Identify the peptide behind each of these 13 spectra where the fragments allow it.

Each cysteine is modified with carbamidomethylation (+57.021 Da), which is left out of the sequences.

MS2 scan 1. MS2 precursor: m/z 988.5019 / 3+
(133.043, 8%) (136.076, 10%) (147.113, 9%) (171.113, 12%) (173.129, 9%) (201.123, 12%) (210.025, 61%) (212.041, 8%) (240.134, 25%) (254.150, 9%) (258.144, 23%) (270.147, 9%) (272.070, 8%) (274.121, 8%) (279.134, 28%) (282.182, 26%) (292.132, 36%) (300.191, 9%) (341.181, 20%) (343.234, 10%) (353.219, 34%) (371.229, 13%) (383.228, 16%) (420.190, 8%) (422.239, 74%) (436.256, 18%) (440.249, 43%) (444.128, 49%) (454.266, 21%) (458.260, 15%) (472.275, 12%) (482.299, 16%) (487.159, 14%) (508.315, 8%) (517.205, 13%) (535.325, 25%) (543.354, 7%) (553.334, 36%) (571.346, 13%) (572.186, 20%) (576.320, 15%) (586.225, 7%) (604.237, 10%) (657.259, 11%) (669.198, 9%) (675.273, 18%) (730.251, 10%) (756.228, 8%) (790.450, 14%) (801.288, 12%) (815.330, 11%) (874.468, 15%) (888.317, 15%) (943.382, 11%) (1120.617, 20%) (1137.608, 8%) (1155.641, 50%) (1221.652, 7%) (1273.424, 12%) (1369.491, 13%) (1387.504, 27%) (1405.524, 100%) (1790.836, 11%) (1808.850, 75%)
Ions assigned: 147.113 y1+, 576.320 y5+, 790.450 y7+, 1221.652 y12+, 1808.850 y18+, 874.468 b8+, 1155.641 b11+, 436.256 y8-H2O++, 1790.836 y18-H2O+, 254.150 b5-H2O++, 282.182 internal PLA, 371.229 internal VTLG, 487.159 internal PGCGD, 133.043 immonium C(cam), 136.076 immonium Y
Sequence: KTTPPSVYPLAPGCGDTTGSSVTLGCLVK
ID confidence: fairly confident
Modified residues: only the fixed ones | Precursor mass error: +2.0 ppm | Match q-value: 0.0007 | Order not fixed by the main ion series: K1-Y8, P9-A11, P12-T17, T18-V22, T23-L24, G25-V28

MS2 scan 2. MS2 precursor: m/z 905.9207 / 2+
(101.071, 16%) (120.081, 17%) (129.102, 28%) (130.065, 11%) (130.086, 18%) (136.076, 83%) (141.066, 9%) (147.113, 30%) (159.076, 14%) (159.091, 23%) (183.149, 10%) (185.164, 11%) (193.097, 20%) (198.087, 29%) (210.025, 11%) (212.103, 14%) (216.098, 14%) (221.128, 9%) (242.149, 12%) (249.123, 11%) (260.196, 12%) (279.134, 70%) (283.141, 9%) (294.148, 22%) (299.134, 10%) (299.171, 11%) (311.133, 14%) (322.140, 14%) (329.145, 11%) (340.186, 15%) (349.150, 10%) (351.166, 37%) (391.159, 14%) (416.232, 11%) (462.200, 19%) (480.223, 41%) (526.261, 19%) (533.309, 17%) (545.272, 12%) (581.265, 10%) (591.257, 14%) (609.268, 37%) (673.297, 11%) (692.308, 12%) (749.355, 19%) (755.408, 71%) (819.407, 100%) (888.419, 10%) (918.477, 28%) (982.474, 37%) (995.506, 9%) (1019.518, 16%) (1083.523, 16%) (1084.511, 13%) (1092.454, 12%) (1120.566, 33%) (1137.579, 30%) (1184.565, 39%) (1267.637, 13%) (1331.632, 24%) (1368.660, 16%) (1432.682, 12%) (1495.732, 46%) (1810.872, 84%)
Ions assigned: 147.113 y1+, 294.148 y2+, 480.223 y3+, 609.268 y4+, 819.407 y6+, 982.474 y7+, 1083.523 y8+, 1184.565 y9+, 1432.682 y11+, 159.076 b2+, 216.098 b3+, 1331.632 b12+, 129.102 y1-H2O+, 130.086 y1-NH3+, 416.232 y3-CH4SO+, 545.272 y4-CH4SO+, 591.257 y4-H2O+, 755.408 y6-CH4SO+, 918.477 y7-CH4SO+, 1019.518 y8-CH4SO+, 1120.566 y9-CH4SO+, 1267.637 y10-CH4SO+, 141.066 b2-H2O+, 198.087 b3-H2O+, 462.200 b5-H2O+, 221.128 internal TF-CO, 249.123 internal TF, 322.140 internal GYT, 340.186 internal PIE, 673.297 internal PIEWM(ox), 120.081 immonium F, 136.076 immonium Y, 159.091 immonium W
Sequence: ASGYTFTTYPIEWM(ox)K
ID confidence: confident
Modified residues: oxidation on M14 | Precursor mass error: -0.8 ppm | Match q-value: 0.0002 | Order not fixed by the main ion series: A1-S2, T5-F6, P10-I11

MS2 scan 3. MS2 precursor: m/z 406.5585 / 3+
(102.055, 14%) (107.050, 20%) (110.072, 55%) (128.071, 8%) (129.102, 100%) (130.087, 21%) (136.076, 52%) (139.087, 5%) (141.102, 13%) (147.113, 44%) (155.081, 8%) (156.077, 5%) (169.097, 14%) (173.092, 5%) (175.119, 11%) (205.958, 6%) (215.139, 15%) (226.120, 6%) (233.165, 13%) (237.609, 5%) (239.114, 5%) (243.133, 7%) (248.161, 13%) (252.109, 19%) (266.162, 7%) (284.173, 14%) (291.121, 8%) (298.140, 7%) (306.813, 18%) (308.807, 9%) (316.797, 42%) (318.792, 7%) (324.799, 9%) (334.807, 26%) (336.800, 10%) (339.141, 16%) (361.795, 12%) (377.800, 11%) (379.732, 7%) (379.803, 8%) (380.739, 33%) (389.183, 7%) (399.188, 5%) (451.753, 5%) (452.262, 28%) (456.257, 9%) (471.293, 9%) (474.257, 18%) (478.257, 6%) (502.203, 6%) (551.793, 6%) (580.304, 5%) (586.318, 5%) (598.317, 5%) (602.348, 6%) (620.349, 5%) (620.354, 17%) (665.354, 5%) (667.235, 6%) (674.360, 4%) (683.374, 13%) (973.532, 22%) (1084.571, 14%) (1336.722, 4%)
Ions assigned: 147.113 y1+, 284.173 y2+, 452.262 y4+, 620.354 y6+, 598.317 b6+, 129.102 y1-H2O+, 130.087 y1-NH3+, 266.162 y2-H2O+, 580.304 b6-H2O+, 298.140 internal PAE, 399.188 internal PAET, 102.055 immonium E, 110.072 immonium H
Sequence: AKPAETPAPAHK
ID confidence: fairly confident
Modified residues: none | Precursor mass error: -2.3 ppm | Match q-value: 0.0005 | Taxon: Mus musculus | Order not fixed by the main ion series: A1-T6, P7-A8, P9-A10

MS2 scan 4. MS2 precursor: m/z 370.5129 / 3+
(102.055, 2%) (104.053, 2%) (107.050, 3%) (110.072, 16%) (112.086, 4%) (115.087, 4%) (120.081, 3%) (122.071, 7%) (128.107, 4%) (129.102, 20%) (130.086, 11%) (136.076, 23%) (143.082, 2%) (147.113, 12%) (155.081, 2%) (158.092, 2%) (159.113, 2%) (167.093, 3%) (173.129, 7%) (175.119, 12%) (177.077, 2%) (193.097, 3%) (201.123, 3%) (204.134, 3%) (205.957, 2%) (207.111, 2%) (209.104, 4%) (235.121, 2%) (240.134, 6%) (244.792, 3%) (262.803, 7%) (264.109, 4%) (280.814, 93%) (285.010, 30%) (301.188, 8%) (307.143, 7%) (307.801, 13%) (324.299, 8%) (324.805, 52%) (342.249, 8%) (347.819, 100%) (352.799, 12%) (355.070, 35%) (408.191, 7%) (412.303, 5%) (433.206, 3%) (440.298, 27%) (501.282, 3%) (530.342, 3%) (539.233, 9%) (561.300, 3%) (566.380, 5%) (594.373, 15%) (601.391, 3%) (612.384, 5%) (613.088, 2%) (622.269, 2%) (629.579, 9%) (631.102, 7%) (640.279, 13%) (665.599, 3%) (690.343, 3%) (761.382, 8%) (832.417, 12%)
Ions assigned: 175.119 y1+, 433.206 y3+, 561.300 y4+, 690.343 y5+, 761.382 y6+, 832.417 y7+, 158.092 y1-NH3+, 102.055 immonium E, 112.086 immonium R-NH3, 136.076 immonium Y
Sequence: GGYAAEKEER
ID confidence: fairly confident
Modified residues: none | Precursor mass error: +1.8 ppm | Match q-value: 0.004 | Taxon: Mus musculus | Order not fixed by the main ion series: G1-Y3

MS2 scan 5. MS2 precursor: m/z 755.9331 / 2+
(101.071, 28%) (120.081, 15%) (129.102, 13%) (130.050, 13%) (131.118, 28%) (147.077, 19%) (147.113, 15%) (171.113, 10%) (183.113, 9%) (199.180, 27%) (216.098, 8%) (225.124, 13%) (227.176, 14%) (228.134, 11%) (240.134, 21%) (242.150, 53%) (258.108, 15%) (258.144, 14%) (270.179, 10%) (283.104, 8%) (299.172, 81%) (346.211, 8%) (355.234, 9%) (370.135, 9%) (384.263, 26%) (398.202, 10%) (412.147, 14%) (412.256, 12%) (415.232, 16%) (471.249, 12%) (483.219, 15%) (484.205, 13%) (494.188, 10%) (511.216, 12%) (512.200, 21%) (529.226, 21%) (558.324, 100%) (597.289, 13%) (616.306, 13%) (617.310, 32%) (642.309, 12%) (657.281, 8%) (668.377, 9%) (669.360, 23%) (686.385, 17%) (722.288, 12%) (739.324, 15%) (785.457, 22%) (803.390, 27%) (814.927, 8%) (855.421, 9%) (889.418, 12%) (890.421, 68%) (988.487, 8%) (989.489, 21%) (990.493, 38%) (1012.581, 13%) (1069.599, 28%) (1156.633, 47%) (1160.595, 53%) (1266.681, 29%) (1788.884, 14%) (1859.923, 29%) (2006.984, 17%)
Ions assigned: 147.113 y1+, 558.324 y6+, 686.385 y7+, 785.457 y8+, 1012.581 y11+, 1069.599 y12+, 1156.633 y13+, 227.176 b2+, 355.234 b3+, 129.102 y1-H2O+, 668.377 y7-H2O+, 669.360 y7-NH3+, 1266.681 y14-H2O+, 199.180 a2+, 228.134 internal GGL, 240.134 internal GSL-H2O, 258.144 internal GSL, 270.179 internal GLV, 101.071 immonium Q
Sequence: LLQSGGGLVQPGGSLK
ID confidence: confident
Modified residues: none | Precursor mass error: +0.1 ppm | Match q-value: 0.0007 | Taxon: Mus musculus | Order not fixed by the main ion series: G6-L8, P11-L15

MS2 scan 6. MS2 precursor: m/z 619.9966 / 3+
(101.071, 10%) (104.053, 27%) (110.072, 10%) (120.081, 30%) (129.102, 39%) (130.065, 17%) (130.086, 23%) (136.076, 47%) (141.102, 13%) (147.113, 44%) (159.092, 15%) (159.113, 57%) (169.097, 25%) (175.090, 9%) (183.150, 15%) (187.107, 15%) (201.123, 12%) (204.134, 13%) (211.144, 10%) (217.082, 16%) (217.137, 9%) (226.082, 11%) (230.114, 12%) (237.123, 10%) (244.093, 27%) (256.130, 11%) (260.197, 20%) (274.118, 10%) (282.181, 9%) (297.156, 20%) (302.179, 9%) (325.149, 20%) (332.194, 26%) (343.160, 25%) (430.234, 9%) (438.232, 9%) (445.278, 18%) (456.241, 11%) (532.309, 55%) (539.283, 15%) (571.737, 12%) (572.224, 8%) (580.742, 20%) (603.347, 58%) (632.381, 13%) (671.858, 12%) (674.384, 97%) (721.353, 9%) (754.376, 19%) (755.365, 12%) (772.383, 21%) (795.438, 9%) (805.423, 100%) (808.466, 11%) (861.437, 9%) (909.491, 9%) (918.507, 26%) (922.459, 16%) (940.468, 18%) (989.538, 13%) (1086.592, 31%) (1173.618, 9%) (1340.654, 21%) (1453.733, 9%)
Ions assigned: 147.113 y1+, 332.194 y3+, 445.278 y4+, 532.309 y5+, 603.347 y6+, 302.179 y6++, 674.384 y7+, 805.423 y8+, 918.507 y9+, 989.538 y10+, 1086.592 y11+, 1173.618 y12+, 244.093 b2+, 343.160 b3+, 456.241 b4+, 772.383 b7+, 940.468 b9+, 129.102 y1-H2O+, 130.086 y1-NH3+, 226.082 b2-H2O+, 325.149 b3-H2O+, 438.232 b4-H2O+, 539.283 b5-H2O+, 754.376 b7-H2O+, 755.365 b7-NH3+, 922.459 b9-H2O+, 141.102 internal PA-CO, 169.097 internal PA, 201.123 internal SL, 230.114 internal TQ, 256.130 internal SPA, 282.181 internal PAI, 101.071 immonium Q, 104.053 immonium M
Sequence: ENVLTQSPAIMAASLGQK
ID confidence: confident
Modified residues: none | Precursor mass error: +0.7 ppm | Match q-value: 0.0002 | Order not fixed by the main ion series: E1-N2, T5-Q6, G16-Q17

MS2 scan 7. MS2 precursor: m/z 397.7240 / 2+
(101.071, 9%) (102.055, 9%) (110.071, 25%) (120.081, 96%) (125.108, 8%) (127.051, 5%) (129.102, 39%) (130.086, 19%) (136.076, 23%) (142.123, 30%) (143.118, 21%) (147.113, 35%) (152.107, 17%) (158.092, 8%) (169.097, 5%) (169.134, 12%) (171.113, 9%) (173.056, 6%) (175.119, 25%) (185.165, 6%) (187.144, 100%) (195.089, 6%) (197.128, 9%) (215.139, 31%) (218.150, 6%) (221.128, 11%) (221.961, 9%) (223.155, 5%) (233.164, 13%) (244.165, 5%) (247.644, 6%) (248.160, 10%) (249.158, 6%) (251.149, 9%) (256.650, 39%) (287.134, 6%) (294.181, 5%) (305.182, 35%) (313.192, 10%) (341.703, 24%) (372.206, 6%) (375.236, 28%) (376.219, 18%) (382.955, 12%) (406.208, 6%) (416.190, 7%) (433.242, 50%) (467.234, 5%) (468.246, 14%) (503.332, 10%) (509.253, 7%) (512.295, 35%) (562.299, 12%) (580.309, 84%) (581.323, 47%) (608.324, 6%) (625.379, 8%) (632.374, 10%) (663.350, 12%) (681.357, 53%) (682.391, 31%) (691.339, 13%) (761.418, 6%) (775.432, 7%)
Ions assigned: 147.113 y1+, 248.160 y2+, 305.182 y3+, 376.219 y4+, 433.242 y5+, 580.309 y6+, 681.357 y7+, 215.139 b2+, 129.102 y1-H2O+, 130.086 y1-NH3+, 562.299 y6-H2O+, 663.350 y7-H2O+, 197.128 b2-H2O+, 187.144 a2+, 287.134 internal GAGT, 120.081 immonium F
Sequence: LTFGAGTK
ID confidence: leaning
Other candidates: ITFGAGTK - doubtful

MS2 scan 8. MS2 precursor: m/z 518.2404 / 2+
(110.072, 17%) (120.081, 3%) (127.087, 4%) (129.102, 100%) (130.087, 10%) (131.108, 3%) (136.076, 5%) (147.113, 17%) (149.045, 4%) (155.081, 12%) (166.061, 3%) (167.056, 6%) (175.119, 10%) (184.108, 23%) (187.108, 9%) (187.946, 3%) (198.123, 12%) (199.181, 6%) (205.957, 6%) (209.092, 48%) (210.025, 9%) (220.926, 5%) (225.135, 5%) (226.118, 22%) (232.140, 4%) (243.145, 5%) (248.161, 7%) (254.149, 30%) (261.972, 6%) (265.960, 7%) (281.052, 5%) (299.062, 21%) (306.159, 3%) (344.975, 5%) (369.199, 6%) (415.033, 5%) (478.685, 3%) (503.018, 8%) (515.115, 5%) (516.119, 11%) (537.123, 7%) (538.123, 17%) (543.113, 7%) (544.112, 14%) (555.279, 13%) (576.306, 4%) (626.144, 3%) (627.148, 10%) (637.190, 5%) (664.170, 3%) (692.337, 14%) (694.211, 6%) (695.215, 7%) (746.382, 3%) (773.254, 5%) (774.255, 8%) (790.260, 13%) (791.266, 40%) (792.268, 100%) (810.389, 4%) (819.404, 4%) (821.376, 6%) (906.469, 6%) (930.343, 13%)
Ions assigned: 175.119 y1+, 232.140 y2+, 369.199 y3+, 555.279 y4+, 692.337 y5+, 821.376 y6+, 187.108 a2+, 110.072 immonium H
Sequence: DVEHWHGR
ID confidence: fairly confident
Modified residues: none | Precursor mass error: -1.9 ppm | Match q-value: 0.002 | Taxon: Mus musculus | Order not fixed by the main ion series: D1-V2

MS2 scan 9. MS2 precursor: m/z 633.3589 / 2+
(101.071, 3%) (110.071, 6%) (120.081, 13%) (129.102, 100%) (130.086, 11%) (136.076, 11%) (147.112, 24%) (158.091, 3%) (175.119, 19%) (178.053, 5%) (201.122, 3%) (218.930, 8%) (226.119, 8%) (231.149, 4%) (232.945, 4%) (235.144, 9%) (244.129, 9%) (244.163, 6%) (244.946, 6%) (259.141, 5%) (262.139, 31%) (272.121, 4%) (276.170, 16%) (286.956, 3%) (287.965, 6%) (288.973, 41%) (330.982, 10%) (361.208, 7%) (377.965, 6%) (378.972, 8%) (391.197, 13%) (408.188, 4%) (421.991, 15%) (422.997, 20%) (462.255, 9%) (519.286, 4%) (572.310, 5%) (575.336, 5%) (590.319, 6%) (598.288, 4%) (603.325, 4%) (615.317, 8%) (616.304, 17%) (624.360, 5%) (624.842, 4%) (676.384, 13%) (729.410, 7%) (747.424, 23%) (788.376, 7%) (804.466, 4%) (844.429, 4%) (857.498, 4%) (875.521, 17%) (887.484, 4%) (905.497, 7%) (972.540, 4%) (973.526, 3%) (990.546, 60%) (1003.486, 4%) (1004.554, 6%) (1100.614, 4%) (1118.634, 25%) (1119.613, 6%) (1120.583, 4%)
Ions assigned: 147.112 y1+, 262.139 y2+, 361.208 y3+, 462.255 y4+, 575.336 y5+, 676.384 y6+, 747.424 y7+, 875.521 y8+, 990.546 y9+, 1118.634 y10+, 276.170 b2+, 391.197 b3+, 519.286 b4+, 590.319 b5+, 804.466 b7+, 905.497 b8+, 1119.613 b10+, 129.102 y1-H2O+, 130.086 y1-NH3+, 244.129 y2-H2O+, 729.410 y7-H2O+, 857.498 y8-H2O+, 972.540 y9-H2O+, 973.526 y9-NH3+, 1100.614 y10-H2O+, 259.141 b2-NH3+, 572.310 b5-H2O+, 887.484 b8-H2O+, 624.360 prec-H2O++, 624.842 prec-NH3++, 201.122 internal TV, 120.081 immonium F
Sequence: FKDKATLTVDK
ID confidence: confident
Modified residues: none | Precursor mass error: +0.4 ppm | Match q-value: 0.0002 | Order not fixed by the main ion series: none

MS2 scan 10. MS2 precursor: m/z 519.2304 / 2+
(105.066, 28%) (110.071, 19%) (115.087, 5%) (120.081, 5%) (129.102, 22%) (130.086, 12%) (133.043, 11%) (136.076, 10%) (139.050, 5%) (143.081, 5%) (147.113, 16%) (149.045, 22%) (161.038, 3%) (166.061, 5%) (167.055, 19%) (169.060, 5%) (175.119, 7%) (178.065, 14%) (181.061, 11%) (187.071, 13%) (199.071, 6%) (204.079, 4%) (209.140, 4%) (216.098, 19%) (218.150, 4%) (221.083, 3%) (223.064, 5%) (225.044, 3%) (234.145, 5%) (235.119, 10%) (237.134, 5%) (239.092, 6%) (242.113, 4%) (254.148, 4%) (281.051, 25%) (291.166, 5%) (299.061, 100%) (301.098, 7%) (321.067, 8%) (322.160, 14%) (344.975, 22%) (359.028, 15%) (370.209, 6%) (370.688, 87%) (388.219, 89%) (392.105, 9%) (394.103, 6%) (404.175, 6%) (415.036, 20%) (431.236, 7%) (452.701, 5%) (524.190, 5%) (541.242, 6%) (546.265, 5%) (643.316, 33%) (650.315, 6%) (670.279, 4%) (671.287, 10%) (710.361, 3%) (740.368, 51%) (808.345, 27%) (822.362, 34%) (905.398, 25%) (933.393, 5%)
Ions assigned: 147.113 y1+, 234.145 y2+, 291.166 y3+, 388.219 y4+, 650.315 y6+, 822.362 y8+, 216.098 b2+, 129.102 y1-H2O+, 130.086 y1-NH3+, 370.209 y4-H2O+, 933.393 y9-NH3+, 199.071 b2-NH3+, 242.113 internal PGS, 120.081 immonium F
Sequence: SQGDFDPGSK
ID confidence: confident
Modified residues: none | Precursor mass error: +0.1 ppm | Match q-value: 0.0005 | Taxon: Mus musculus | Order not fixed by the main ion series: S1-Q2, G3-D4, F5-D6

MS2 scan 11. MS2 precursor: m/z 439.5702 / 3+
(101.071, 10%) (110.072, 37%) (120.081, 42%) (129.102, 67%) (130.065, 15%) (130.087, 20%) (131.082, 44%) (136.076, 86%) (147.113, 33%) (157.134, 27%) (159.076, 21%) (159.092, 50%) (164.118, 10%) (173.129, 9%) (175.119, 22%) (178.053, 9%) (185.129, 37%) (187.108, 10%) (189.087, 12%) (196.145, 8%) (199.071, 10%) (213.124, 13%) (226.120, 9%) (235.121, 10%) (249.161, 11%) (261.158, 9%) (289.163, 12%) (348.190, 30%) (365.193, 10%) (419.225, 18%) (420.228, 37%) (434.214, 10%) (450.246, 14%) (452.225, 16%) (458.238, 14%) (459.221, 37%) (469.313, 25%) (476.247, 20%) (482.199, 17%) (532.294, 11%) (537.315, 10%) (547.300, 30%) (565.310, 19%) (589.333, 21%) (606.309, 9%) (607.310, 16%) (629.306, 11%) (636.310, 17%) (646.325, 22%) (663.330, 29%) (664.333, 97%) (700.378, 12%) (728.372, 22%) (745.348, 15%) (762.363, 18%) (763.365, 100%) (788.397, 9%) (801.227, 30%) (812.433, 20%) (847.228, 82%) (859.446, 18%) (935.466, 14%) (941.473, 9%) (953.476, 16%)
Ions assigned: 147.113 y1+, 261.158 y2+, 131.082 y2++, 348.190 y3+, 476.247 y4+, 589.333 y5+, 365.193 b3+, 452.225 b4+, 565.310 b5+, 728.372 b6+, 129.102 y1-H2O+, 130.087 y1-NH3+, 458.238 y4-H2O+, 459.221 y4-NH3+, 434.214 b4-H2O+, 547.300 b5-H2O+, 537.315 a5+, 700.378 a6+, 101.071 immonium Q, 110.072 immonium H, 136.076 immonium Y
Sequence: NIHSLYLQSNK
ID confidence: confident
Modified residues: none | Precursor mass error: +0.2 ppm | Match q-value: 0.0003 | Taxon: Mus musculus | Order not fixed by the main ion series: N1-H3

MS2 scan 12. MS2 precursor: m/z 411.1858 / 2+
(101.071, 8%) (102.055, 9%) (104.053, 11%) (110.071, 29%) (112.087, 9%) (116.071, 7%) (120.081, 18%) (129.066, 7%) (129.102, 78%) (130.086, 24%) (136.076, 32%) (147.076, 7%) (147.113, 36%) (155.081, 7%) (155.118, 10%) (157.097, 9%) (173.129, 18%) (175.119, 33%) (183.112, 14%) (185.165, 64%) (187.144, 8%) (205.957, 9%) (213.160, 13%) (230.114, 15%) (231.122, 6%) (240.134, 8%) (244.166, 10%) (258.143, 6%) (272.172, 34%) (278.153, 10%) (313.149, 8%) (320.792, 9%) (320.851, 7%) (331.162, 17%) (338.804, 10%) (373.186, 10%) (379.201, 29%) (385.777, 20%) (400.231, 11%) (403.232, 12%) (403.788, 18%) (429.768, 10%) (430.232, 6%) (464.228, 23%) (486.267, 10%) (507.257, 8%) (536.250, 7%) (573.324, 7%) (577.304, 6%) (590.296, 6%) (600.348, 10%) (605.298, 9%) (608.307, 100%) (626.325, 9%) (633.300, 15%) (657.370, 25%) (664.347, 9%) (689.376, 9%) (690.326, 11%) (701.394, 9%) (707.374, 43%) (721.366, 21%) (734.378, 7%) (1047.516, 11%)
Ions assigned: 175.119 y1+, 536.250 y4+, 633.300 y5+, 690.326 y6+, 373.186 y3-CH4SO+, 626.325 y6-CH4SO+, 104.053 immonium M, 112.087 immonium R-NH3
Sequence: MGPVM(ox)DR
ID confidence: leaning

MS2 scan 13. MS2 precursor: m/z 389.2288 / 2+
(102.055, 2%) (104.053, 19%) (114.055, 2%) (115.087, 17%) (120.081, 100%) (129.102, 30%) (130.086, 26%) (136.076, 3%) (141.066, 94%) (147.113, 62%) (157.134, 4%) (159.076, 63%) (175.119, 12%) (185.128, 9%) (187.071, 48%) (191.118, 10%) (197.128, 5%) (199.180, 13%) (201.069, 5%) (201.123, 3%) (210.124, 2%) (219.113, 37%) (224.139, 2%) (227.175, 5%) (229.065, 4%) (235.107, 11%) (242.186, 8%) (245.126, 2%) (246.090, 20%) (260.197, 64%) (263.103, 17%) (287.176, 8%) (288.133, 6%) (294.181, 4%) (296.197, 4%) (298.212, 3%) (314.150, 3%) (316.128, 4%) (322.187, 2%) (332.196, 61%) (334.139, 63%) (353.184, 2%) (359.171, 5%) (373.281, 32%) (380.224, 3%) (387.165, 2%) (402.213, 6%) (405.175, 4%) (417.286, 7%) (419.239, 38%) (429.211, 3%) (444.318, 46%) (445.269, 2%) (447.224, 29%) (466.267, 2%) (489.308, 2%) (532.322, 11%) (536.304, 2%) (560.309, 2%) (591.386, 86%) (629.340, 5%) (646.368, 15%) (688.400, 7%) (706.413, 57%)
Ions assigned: 147.113 y1+, 260.197 y2+, 373.281 y3+, 444.318 y4+, 591.386 y5+, 296.197 y5++, 706.413 y6+, 187.071 b2+, 334.139 b3+, 405.175 b4+, 129.102 y1-H2O+, 130.086 y1-NH3+, 242.186 y2-H2O+, 688.400 y6-H2O+, 316.128 b3-H2O+, 387.165 b4-H2O+, 159.076 a2+, 380.224 prec-H2O++, 157.134 internal AL-CO, 185.128 internal AL, 191.118 internal FA-CO, 199.180 internal LI-CO, 219.113 internal FA, 227.175 internal LI, 235.107 internal DF-CO, 263.103 internal DF, 298.212 internal ALI, 332.196 internal FAL, 447.224 internal DFAL, 120.081 immonium F
Sequence: ADFALIK
ID confidence: confident
Modified residues: none | Precursor mass error: -0.2 ppm | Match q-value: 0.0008 | Order not fixed by the main ion series: none

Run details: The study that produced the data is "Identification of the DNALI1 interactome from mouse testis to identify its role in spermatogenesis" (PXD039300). The analysed material came from Mus musculus. Enzyme: trypsin. Where isotope peaks gave a fragment's charge, it was converted to its singly charged m/z.